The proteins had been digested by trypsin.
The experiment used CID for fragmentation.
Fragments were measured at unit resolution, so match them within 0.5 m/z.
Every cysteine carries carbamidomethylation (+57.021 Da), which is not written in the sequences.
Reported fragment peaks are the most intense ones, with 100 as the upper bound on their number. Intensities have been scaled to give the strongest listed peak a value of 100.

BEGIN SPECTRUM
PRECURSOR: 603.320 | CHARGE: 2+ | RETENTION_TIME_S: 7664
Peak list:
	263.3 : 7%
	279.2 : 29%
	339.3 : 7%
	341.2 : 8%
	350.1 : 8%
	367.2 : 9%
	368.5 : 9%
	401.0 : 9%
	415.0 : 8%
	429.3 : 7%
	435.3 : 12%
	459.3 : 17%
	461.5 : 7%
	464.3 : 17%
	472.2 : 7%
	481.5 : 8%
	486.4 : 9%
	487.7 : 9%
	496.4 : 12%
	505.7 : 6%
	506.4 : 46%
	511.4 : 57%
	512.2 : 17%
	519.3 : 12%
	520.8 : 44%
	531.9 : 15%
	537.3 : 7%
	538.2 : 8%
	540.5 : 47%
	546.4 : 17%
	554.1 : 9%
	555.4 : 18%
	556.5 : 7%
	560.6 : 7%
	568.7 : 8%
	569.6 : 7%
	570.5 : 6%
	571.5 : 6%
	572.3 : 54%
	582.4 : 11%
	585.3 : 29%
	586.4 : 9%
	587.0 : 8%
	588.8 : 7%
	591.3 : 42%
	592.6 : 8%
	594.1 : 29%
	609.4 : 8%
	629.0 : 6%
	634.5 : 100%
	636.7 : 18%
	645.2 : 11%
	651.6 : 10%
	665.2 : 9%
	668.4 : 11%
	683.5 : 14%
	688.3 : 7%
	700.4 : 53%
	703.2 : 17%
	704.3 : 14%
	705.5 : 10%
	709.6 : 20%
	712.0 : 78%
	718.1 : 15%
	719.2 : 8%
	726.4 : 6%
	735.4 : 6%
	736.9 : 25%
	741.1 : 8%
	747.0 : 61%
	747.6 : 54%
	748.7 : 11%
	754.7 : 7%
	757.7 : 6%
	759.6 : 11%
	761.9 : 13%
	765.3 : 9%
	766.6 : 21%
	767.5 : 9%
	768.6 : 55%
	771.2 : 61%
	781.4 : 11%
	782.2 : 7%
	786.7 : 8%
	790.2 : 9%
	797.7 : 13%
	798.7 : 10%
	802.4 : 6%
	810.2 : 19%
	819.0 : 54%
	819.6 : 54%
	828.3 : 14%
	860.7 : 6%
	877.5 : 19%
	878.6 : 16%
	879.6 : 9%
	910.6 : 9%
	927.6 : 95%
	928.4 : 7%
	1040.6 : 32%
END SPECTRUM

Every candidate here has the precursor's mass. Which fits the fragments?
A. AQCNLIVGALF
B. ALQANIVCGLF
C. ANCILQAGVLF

C

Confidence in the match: 0.99
Interpreted peaks: 279.2 is y2; 435.3 is y4; 459.3 is b4; 506.4 is y5; 572.3 is b5; 634.5 is y6; 700.4 is b6; 747.6 is y7; 748.7 is y7 13C; 927.6 is b9; 928.4 is b9 13C; 1040.6 is b10